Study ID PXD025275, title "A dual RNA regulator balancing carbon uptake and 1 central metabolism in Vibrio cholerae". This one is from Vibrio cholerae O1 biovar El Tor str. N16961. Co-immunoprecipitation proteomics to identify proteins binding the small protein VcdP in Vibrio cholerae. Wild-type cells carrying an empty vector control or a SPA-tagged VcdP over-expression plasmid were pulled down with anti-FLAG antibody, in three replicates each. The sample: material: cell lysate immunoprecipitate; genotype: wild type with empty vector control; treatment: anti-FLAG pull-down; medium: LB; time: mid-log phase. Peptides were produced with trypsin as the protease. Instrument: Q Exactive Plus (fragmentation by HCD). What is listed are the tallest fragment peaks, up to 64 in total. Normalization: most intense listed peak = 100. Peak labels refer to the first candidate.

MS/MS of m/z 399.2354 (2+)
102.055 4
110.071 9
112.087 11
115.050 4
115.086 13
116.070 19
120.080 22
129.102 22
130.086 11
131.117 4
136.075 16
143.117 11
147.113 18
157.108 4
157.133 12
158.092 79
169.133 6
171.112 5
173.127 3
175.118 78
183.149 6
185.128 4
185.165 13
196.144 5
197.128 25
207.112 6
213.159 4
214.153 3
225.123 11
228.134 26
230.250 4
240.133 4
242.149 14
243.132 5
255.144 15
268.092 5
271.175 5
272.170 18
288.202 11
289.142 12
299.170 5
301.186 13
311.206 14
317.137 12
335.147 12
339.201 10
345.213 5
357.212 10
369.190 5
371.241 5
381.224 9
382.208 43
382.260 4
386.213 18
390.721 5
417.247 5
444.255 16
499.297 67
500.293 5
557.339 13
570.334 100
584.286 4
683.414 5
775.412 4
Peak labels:
175.118 y1 +R
272.170 y2 +P
386.213 y3 +N
499.297 y4 +L
570.334 y5 +A
683.414 y6 +L
115.050 b2 +GG
228.134 b3 +L
299.170 b4 +A
157.108 y1-H2O
158.092 y1-NH3
255.144 y2-NH3
369.190 y3-NH3
271.175 a4
390.721 prec-NH3^2+
143.117 internal GL-CO
157.133 internal LA-CO
171.112 internal GL
185.128 internal LA
242.149 internal GLA
112.087 imm. R-NH3
Likeliest peptide: GGLALNPR
Probability: 99%
Formula: C34H60N12O10 | Theoretical neutral mass: 796.4555 Da | Error: +0.9 ppm | Share of listed intensity explained: 53% | Bond coverage: 6 of 7 | Source protein: UPF0178 protein VC_0881 (VC_0881, Q9KTM1) | Residues: 86-93